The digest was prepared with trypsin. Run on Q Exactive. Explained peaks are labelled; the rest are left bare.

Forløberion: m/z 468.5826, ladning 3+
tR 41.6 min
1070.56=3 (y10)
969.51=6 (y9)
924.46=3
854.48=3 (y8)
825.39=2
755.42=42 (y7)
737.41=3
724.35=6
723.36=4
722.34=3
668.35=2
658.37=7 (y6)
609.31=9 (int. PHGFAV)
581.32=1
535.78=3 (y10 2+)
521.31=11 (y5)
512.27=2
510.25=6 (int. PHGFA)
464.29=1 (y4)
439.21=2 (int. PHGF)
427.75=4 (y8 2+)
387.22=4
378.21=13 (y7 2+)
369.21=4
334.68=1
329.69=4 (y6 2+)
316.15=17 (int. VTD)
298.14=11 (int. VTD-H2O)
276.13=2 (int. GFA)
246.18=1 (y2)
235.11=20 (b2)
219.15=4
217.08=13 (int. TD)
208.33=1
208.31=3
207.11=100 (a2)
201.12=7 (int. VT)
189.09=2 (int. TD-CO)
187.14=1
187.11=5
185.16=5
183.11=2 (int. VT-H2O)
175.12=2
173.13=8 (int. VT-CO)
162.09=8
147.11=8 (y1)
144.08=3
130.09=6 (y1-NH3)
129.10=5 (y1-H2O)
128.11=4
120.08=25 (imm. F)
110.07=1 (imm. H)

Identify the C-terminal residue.
K (lysine).

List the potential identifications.
SFVTDVPHGFAVK
Probability: 99%

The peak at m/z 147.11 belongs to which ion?
m/z 147.11 is assigned as y1, that is, the last residue (K), charge 1+.